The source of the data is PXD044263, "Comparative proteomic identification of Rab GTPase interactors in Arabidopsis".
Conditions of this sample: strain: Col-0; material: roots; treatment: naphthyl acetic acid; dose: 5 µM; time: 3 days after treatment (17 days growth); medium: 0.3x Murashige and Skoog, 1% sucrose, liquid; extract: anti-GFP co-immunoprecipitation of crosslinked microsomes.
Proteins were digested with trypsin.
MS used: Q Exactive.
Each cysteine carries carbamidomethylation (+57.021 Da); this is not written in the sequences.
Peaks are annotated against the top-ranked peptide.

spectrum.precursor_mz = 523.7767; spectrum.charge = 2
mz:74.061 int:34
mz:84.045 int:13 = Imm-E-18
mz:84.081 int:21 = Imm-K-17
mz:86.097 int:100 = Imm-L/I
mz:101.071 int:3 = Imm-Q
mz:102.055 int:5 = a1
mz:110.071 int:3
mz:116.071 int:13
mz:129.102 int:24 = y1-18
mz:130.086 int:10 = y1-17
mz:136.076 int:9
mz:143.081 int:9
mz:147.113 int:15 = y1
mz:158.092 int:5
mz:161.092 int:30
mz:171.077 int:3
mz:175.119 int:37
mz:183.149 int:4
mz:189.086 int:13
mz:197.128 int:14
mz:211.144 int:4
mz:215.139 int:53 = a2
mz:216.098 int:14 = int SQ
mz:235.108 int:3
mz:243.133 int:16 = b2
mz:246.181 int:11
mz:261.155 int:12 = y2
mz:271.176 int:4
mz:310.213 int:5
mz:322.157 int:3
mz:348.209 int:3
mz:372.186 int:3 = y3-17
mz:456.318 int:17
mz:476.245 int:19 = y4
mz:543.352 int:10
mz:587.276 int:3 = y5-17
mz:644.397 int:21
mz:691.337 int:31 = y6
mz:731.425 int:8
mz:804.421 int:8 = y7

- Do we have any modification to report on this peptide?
  No.

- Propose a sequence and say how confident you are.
  ELISQSQNK
Estimated confidence: very strong, 99%

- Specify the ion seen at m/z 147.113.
  Ion y1 is the peak at m/z 147.113: the last residue (K), charge 1+.

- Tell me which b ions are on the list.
  b2.

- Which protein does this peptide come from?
  Ferric reduction oxidase 4 (FRO4, Q8W110), residues 433 to 441 (not unique: other genes encoding it, 1).

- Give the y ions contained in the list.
  y1, y2, y4, y6 and y7.